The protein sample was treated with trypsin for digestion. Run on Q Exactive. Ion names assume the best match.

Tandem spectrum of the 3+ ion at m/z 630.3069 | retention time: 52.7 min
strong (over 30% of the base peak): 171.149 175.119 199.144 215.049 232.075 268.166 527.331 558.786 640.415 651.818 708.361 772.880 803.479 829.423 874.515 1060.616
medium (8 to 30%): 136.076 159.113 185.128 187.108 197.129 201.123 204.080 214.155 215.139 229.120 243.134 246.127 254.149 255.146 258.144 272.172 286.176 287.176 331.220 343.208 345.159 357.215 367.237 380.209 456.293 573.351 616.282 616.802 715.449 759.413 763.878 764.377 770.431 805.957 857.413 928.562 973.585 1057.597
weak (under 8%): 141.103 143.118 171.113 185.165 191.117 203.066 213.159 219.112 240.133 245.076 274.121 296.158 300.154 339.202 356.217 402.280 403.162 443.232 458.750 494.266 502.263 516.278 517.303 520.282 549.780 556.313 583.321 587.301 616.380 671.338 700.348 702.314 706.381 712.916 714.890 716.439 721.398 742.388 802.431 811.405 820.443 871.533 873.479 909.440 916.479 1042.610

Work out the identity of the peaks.
y1 +R at 175.119, y2 +R at 331.220, y4 +LE at 573.351, y4^2 at 287.176, y6 +AD at 759.413, y6^2 at 380.209, y8^2 +LD at 494.266, y9^2 +E at 558.786, y11^2 +AD at 651.818, y12^2 +L at 708.361, y13^2 +E at 772.880, y14^2 +L at 829.423, y15^2 +C(cam) at 909.440, b2 +AC(cam) at 232.075, b3 +L at 345.159, y3-17 at 443.232, y6-17 at 742.388, y7-17 at 857.413, y9-18^2 at 549.780, y13-18^2 at 763.878, a2 at 204.080, internal-LAD at 300.154, internal-LEL at 356.217, internal-C(cam)LE at 403.162, y13-18^2 M+1 at 764.377

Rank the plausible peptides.
AC(cam)LELADELDADLERR [high]

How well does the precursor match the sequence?
m/z (calc) = 630.3072; error = -0.4 ppm.

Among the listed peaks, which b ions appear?
b2 and b3.

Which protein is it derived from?
DNA polymerase I (polA, Q0RGY0), residues 460 to 475.

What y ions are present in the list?
y1, y2, y4, y6, y8, y9, y11, y12, y13, y14 and y15.